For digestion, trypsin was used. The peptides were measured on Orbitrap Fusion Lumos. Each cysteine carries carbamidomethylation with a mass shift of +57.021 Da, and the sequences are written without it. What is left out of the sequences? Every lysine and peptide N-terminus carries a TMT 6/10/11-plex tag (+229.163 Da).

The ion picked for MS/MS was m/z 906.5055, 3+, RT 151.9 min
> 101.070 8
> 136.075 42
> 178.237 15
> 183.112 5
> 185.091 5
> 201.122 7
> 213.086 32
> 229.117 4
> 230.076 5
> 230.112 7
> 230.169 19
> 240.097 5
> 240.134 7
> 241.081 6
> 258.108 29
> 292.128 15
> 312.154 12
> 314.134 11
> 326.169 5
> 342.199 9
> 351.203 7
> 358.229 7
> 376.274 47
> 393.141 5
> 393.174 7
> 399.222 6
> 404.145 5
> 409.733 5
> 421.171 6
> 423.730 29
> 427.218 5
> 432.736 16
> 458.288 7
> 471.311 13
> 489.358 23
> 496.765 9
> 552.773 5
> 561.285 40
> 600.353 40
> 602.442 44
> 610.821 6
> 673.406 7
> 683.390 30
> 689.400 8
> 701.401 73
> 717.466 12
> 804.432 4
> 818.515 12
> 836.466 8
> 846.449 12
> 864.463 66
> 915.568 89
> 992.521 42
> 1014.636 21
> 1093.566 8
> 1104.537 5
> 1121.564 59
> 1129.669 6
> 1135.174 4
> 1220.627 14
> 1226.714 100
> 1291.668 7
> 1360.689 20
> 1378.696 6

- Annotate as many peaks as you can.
  - 101.070: imm(Q)
- 136.075: imm(Y)
- 183.112: internal SL-H2O
- 185.091: internal PD-CO
- 201.122: internal SL
- 213.086: internal PD
- 229.117: internal EV
- 230.112: internal QE-CO
- 230.169: whole tag
- 240.097: internal QE-H2O
- 258.108: internal QE
- 292.128: internal YQ
- 312.154: internal PDV
- 314.134: internal PTD
- 326.169: internal LPD
- 342.199: internal DLL
- 358.229: b2
- 376.274: y1
- 393.174: internal TYQ
- 421.171: internal YQE
- 427.218: internal PTDL
- 458.288: y6++
- 471.311: b3
- 489.358: y2
- 600.353: b4
- 602.442: y3
- 673.406: a5
- 683.390: b5-H2O
- 701.401: b5
- 717.466: y4
- 818.515: y5
- 836.466: a6
- 846.449: b6-H2O
- 864.463: b6
- 915.568: y6
- 992.521: b7
- 1014.636: y7
- 1093.566: a8
- 1104.537: b8-NH3
- 1121.564: b8
- 1129.669: y8
- 1220.627: b9
- 1226.714: y9
- 1291.668: b10
- 1360.689: b11-H2O
- 1378.696: b11

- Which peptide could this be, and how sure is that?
  GAIETYQEVASLPDVPTDLLK
ID confidence: almost certain, 99%

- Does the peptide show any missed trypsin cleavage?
  No missed sites.

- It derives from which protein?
  Aspartate beta-hydroxylase (ASPH, A0ABI7WJA8), residues 420 to 440.

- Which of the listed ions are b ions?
  b2, b3, b4, b5, b6, b7, b8, b9, b10 and b11.